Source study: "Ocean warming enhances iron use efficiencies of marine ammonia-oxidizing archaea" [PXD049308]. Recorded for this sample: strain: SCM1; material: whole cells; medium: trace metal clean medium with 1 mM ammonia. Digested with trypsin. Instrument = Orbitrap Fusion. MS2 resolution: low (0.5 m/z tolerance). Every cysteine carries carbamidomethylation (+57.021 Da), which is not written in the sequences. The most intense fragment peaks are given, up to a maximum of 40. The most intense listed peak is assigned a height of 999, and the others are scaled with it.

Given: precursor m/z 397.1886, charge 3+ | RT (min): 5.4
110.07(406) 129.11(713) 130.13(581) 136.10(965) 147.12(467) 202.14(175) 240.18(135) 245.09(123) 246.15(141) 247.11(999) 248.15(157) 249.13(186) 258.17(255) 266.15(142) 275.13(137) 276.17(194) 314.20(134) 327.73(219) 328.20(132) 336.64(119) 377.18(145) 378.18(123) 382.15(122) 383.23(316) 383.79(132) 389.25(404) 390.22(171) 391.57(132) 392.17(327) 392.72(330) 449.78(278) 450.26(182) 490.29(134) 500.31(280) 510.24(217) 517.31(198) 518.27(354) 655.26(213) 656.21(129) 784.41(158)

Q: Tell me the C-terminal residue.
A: Lysine [K].

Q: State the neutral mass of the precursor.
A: 1188.544 Da [(m/z − 1.00728) × 3].

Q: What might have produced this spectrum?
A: {"QYDEHQIEK": "99%"}

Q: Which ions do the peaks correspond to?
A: 110.07 -> Imm-H, 129.11 -> y1-H2O, 136.10 -> Imm-Y, 147.12 -> y1, 258.17 -> y2-H2O, 275.13 -> b2-NH3, 276.17 -> y2, 327.73 -> y5 2+, 389.25 -> y3, 392.17 -> y6 2+, 449.78 -> y7 2+, 517.31 -> y4, 655.26 -> b5-H2O

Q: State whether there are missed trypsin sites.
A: No missed cleavages.

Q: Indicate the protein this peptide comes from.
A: Ketol-acid reductoisomerase (NADP(+)) (ilvC, A9A2E4), residues 309 to 317.

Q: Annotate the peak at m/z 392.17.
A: The signal at m/z 392.17 corresponds to y6 2+, namely the last 6 residues (EHQIEK), charge 2+.

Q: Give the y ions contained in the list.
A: y1, y2, y3, y4, y5, y6 and y7.